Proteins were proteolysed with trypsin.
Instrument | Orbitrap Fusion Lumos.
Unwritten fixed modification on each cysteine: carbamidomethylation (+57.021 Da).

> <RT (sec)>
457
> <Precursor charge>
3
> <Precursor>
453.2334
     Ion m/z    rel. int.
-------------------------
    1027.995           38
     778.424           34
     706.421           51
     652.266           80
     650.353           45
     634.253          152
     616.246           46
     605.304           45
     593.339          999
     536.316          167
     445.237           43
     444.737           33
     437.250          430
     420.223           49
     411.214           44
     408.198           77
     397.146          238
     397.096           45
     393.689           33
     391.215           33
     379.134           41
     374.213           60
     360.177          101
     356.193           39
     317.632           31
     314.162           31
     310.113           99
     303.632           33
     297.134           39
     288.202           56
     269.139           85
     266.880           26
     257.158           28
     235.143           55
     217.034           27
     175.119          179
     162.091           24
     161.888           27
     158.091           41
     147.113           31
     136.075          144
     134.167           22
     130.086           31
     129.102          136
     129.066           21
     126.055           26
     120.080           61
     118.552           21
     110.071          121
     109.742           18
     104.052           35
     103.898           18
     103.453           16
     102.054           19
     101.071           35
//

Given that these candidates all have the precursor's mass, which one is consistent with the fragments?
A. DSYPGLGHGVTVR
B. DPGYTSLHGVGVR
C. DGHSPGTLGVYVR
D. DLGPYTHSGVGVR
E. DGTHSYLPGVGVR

Selected: C, DGHSPGTLGVYVR.

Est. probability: 99%
What each peak is: 175.119 [y1], 437.250 [y3], 536.316 [y4], 593.339 [y5], 706.421 [y6], 310.113 [b3], 397.146 [b4], 652.266 [b7], 158.091 [y1-NH3], 257.158 [y2-NH3], 420.223 [y3-NH3], 379.134 [b4-H2O], 634.253 [b7-H2O], 317.632 [b7-H2O²⁺], 110.071 [imm. H], 136.075 [imm. Y]